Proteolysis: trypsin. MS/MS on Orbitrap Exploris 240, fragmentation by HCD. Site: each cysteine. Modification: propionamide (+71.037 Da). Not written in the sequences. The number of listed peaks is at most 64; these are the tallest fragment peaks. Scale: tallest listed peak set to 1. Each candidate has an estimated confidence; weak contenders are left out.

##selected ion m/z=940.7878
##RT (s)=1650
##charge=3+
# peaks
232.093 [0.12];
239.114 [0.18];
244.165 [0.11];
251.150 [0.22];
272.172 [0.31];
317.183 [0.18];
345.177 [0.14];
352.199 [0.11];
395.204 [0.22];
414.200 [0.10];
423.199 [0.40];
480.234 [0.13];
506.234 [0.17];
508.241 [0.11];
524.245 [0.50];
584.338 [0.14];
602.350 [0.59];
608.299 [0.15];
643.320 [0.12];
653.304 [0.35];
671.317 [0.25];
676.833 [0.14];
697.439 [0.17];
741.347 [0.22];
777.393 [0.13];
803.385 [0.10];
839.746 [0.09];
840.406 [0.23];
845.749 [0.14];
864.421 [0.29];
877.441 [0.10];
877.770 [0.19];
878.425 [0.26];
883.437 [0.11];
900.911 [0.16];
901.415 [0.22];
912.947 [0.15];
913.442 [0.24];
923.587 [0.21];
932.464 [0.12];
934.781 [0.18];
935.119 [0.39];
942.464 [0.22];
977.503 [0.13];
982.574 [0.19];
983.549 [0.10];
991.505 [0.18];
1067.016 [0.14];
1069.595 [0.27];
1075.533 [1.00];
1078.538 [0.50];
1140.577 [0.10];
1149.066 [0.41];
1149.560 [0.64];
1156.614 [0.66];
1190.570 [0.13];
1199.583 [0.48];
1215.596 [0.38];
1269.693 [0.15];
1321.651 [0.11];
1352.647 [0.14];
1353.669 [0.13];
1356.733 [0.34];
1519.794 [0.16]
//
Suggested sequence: GDIHTFPLDLSNSAHHSLSSMMAVPR
Reliability: very likely, 90%
Mods: none
Molecular formula: C121H190N36O38S2
Matched intensity: 58%
Backbone bonds with an ion: 12 of 25
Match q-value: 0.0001
Residues the ladder does not order: G1-D2, P7-D9, L10-A14, S19-V24, P25-R26
What each peak is: 272.172 y2 | 878.425 y8 | 991.505 y9 | 1078.538 y10 | 1215.596 y11 | 608.299 y11(2+) | 1352.647 y12 | 676.833 y12(2+) | 912.947 y17(2+) | 1075.533 y20(2+) | 1149.066 y21(2+) | 1199.583 y22(2+) | 845.749 y23(3+) | 883.437 y24(3+) | 423.199 b4 | 524.245 b5 | 671.317 b6 | 803.385 b15(2+) | 1067.016 y20-NH3(2+) | 1190.570 y22-H2O(2+) | 506.234 b5-H2O | 653.304 b6-H2O | 395.204 a4 | 643.320 a6 | 934.781 prec-H2O(3+) | 935.119 prec-NH3(3+) | 239.114 int(HT) | 251.150 int(IH) | 352.199 int(IHT) | 913.442 y17(2+) 13C | 1149.560 y21(2+) 13C